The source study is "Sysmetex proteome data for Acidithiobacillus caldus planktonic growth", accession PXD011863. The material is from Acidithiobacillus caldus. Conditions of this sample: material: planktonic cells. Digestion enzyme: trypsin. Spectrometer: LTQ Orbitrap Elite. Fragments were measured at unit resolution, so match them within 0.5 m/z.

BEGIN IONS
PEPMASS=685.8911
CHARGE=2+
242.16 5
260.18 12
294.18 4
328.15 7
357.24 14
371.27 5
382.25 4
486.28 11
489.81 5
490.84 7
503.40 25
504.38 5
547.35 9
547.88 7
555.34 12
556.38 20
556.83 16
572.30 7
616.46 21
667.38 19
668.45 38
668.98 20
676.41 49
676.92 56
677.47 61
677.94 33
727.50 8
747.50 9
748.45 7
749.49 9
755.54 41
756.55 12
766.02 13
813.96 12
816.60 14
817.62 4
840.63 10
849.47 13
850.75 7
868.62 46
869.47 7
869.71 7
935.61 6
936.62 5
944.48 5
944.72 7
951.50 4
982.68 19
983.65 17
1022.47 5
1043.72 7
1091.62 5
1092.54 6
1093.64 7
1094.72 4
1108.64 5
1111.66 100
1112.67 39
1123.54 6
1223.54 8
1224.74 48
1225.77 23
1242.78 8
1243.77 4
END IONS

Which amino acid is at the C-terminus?
K, that is, lysine.

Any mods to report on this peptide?
No reportable modification.

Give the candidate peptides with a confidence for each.
GNRVQTVINELK
How sure: 99%

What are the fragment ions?
260.18: y2; 503.40: y4; 616.46: y5; 816.60: y7; 944.72: y8; 1043.72: y9; 328.15: b3; 555.34: b5; 755.54: b7; 868.62: b8; 982.68: b9; 1111.66: b10; 556.38: b10++; 1224.74: b11; 371.27: y3-H2O; 486.28: y4-NH3; 1093.64: b10-H2O; 727.50: a7; 840.63: a8; 676.92: precursor-H2O++; 504.38: y4 isotope; 756.55: b7 isotope; 817.62: y7 isotope; 869.47: b8 isotope; 1112.67: b10 isotope; 1225.77: b11 isotope

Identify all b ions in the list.
b3, b5, b7, b8, b9, b10 and b11.

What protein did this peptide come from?
Transcription termination/antitermination protein NusA (nusA, A0A1E7YJS0), residues 258 to 269.

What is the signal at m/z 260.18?
The ion at m/z 260.18 is y2, corresponding to the last 2 residues (LK), charge 1+.